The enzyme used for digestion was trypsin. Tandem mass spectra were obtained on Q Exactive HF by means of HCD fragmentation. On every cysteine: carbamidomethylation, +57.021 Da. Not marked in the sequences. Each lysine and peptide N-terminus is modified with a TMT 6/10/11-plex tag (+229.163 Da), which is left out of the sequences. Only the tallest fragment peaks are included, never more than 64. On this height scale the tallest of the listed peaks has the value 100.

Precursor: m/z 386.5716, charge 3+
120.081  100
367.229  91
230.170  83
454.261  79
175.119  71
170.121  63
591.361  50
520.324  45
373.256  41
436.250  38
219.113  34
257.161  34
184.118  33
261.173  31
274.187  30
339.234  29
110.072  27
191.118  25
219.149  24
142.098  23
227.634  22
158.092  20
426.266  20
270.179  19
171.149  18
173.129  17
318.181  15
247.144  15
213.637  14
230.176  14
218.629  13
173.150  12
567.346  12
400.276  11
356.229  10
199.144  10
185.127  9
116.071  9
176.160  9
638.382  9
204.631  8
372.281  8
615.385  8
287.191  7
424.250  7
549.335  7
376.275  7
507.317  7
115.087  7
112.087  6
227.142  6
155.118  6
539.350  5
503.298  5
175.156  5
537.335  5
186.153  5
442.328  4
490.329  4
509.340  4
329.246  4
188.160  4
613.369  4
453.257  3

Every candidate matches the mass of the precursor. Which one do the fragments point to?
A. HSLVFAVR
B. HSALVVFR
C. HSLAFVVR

Candidate C, HSLAFVVR. b and y ions matched in the spectrum: 8 for A, 7 for B and 11 for C.

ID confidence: very high
Assignments: 110.07 = immonium H, 112.09 = immonium R-NH3, 120.08 = immonium F, 158.09 = y1-NH3, 171.15 = internal-VV-CO, 175.12 = y1, 184.12 = b1++, 185.13 = internal-LA, 191.12 = internal-AF-CO, 199.14 = internal-VV, 218.63 = b2-H2O++, 219.11 = internal-AF, 219.15 = internal-FV-CO, 227.63 = b2++, 230.17 = cleaved tag, 247.14 = internal-FV, 257.16 = y2-NH3, 274.19 = y2, 318.18 = internal-AFV, 339.23 = a1, 356.23 = y3-NH3, 367.23 = b1, 373.26 = y3, 426.27 = a2, 436.25 = b2-H2O, 454.26 = b2, 503.30 = y4-NH3, 520.32 = y4, 539.35 = a3, 549.34 = b3-H2O, 567.35 = b3, 591.36 = y5, 638.38 = b4